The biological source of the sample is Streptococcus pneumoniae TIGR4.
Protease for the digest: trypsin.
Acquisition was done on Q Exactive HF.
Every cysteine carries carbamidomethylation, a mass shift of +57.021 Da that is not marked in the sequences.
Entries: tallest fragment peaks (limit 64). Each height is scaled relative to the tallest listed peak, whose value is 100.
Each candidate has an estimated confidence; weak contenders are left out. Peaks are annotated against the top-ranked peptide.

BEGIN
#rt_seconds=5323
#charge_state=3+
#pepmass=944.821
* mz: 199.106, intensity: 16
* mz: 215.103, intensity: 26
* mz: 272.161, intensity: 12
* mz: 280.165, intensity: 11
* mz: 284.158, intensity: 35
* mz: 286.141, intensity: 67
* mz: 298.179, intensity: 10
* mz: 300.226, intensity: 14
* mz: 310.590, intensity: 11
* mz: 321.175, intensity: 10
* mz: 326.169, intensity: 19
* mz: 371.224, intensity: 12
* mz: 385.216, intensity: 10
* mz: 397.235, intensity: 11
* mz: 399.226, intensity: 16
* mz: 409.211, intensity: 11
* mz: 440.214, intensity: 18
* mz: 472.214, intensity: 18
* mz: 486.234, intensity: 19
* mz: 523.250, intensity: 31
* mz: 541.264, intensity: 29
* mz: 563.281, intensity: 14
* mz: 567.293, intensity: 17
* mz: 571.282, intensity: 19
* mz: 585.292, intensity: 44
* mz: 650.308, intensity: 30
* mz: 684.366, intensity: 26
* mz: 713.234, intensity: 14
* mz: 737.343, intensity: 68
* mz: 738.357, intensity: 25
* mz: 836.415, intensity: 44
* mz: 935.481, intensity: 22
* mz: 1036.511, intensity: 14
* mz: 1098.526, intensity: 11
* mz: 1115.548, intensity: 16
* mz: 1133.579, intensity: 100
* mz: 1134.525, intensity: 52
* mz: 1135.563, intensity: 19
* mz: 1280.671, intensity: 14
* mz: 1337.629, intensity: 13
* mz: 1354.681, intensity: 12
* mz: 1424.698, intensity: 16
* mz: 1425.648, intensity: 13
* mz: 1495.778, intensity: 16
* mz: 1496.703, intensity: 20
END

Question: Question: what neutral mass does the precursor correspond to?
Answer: 2831.441 Da, i.e. (m/z − 1.00728) × 3.

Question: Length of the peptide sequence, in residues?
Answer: It contains 27 residues.

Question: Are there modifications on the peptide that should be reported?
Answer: No modifications to list.

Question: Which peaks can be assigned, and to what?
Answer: 199.106 (internal-PT); 215.103 (b2); 272.161 (internal-IAS); 286.141 (b3); 321.175 (y3); 326.169 (internal-PID); 399.226 (b4); 440.214 (internal-PIDN); 486.234 (internal-DAIW); 541.264 (internal-PIDNT); 563.281 (y5); 567.293 (y11 2+); 585.292 (b5); 650.308 (y6); 684.366 (b6); 737.343 (y7); 836.415 (y8); 935.481 (y9); 1036.511 (y10); 1115.548 (y11-H2O); 1133.579 (y11); 1280.671 (y12); 1424.698 (y14); 1495.778 (b14)

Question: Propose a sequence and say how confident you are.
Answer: VDAIWVPIDNTIASGFPTVVSSNQSSK [high]

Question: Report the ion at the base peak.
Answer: At m/z 1133.579: y11, corresponding to the last 11 residues (PTVVSSNQSSK), charge 1+.

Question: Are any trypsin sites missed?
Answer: None were missed.

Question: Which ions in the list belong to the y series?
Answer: y3, y5, y6, y7, y8, y9, y10, y11, y12 and y14.

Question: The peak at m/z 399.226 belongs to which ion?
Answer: Ion: b4. m/z: 399.226. Corresponds to the first 4 residues (VDAI), charge 1+.